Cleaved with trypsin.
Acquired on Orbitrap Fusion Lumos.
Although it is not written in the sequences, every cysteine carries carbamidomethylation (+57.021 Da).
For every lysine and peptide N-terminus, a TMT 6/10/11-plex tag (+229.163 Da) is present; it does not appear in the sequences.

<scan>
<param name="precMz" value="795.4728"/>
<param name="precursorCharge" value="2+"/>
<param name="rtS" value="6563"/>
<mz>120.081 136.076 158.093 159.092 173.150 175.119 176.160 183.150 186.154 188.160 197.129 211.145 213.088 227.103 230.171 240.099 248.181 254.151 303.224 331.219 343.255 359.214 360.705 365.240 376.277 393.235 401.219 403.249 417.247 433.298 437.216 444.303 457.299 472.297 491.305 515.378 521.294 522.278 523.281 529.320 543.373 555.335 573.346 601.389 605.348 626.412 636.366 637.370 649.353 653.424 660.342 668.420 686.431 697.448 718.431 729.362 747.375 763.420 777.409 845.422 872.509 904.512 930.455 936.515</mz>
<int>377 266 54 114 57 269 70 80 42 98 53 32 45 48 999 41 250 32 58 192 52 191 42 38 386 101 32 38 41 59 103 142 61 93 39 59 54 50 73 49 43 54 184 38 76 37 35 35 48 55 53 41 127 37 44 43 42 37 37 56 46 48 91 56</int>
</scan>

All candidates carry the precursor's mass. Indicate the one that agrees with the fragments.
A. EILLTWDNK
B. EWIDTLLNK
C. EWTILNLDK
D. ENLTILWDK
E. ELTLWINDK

Which one? E, ELTLWINDK.

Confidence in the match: confident
What each peak is:
y1	376.28
y2	491.31
y3	605.35
y4	718.43
y5	904.51
b1	359.21
b2	472.30
b3	573.35
b4	686.43
b5	872.51
b3-H2O	555.34
b4-H2O	668.42
a1	331.22
a2	444.30
int(TLW)	401.22
Imm-W	159.09
intact tag	230.17